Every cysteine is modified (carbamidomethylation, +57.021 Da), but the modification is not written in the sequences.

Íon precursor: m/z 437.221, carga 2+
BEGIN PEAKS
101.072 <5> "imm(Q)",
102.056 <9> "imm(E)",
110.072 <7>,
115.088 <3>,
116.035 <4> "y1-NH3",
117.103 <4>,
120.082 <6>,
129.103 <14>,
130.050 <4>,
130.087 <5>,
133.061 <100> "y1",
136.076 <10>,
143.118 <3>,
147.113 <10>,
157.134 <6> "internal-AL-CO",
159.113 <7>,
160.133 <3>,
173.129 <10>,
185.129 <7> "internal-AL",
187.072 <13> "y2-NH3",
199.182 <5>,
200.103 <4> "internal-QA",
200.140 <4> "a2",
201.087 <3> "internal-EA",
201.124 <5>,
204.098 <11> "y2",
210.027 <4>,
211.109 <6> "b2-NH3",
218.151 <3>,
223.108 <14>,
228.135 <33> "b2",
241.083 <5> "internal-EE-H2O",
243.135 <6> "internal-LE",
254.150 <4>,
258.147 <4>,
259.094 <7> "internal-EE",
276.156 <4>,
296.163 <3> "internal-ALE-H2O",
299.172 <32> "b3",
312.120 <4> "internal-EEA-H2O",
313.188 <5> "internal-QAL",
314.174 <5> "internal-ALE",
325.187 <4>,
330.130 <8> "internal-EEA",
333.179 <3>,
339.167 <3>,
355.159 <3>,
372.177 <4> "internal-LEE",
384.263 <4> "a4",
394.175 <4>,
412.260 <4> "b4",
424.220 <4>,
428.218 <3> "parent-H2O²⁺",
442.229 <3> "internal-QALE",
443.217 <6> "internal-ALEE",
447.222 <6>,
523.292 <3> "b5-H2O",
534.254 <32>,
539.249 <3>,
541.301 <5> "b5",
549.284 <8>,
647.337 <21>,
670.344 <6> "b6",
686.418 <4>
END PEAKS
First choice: VQALEEAN
Conf.: very high
Mods: none
Elemental formula: C36H60N10O15
Monoisotopic mass: 872.4240 Da
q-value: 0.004
Order not shown by the fragments: V1-Q2

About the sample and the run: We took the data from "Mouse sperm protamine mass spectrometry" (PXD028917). Sample from Mus musculus. The sample: material: sperm; extract: acid-extracted protein, gel band of protamine 1 and 2. The peptides come from proteins digested with trypsin. MS used: Q Exactive.